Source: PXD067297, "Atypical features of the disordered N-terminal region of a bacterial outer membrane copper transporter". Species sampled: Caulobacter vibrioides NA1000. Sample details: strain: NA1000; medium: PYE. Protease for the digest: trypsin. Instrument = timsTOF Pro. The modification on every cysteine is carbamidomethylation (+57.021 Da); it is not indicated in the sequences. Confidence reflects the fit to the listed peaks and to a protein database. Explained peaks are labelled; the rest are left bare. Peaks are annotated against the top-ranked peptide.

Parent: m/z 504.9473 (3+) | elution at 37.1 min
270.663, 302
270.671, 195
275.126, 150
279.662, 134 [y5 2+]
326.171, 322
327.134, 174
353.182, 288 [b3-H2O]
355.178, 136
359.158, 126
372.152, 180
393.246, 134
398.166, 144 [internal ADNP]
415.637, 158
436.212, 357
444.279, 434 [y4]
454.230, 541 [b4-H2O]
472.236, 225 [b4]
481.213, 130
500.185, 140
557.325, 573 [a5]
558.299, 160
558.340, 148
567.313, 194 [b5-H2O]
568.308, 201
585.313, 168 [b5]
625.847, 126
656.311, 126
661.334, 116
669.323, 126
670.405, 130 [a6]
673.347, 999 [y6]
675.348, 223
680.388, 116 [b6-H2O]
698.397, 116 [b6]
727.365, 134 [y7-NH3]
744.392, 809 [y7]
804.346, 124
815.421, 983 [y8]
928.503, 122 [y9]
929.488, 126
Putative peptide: EIQTILAADNPVTK (0.99)
Modified residues: none | Chemical formula: C66H113N17O23 | Precursor error: +0.4 ppm | Share of listed intensity explained: 61% | Backbone bonds with an ion: 7 of 13 | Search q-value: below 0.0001 | From protein: N-succinylarginine dihydrolase 1 (astB1, Q9AAL4) | Protein's organism: Caulobacter vibrioides | Neutral mass: 1511.820 Da | Order not shown by the fragments: E1-T4, P11-K14